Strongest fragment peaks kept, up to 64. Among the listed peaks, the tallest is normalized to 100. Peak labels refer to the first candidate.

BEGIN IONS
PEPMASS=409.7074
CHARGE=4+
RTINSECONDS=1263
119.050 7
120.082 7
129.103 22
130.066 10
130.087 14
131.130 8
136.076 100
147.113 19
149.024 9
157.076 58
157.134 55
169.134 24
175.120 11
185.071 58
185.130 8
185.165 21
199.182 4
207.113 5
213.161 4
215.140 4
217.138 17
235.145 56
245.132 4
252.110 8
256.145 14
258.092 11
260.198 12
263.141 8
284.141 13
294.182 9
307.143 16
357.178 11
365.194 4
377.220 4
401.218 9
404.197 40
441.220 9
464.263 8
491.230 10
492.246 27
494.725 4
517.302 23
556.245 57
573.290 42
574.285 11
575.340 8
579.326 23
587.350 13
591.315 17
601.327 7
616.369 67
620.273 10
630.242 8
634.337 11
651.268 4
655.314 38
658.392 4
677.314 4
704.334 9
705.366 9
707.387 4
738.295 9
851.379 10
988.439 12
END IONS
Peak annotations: 129.103 y1-H2O; 130.087 y1-NH3; 147.113 y1; 157.134 a2; 185.130 b2; 307.143 y2; 365.194 int(LNH); 404.197 y3; 464.263 int(VLNH); 491.230 y4; 494.725 y8^2; 620.273 y10^2; 651.268 y5; 738.295 y6; 851.379 y7; 988.439 y8
Leading candidate: AIVLNHHLSC[+57.0215]SPC[+57.0215]K
Confidence in the match: 99%
Other contenders: none found
Chemical formula: C69H114N22O20S2
Mass error: -1.0 ppm
Cleavages seen: 10 of 13
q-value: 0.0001

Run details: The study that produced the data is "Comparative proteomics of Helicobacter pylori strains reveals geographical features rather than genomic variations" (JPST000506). Conditions of this sample: organism: Helicobacter pylori. Digest: trypsin.